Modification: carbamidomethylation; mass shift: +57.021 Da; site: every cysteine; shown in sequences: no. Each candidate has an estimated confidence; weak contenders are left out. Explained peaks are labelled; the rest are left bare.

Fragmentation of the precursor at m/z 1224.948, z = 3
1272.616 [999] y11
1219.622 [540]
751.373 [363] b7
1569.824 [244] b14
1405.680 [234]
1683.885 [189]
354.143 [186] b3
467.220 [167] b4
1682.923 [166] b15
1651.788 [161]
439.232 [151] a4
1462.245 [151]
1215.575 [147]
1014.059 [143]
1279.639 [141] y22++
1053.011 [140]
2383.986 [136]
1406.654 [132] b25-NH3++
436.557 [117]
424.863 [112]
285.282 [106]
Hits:
#1 (pyro)-QQNLGNIINHLNNIITQCSNKPSDESQNIINR (confidence 60%)

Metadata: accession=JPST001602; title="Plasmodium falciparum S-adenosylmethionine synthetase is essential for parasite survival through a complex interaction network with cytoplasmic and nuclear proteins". Recorded for this sample: organism: Plasmodium falciparum; strain: NF54; extract: streptavidin pull-down of biotinylated proteins; method: nanoLC-MS/MS Orbitrap Exploris 480 DDA positive mode. Enzymatic digestion was performed using trypsin. Fragmented using HCD.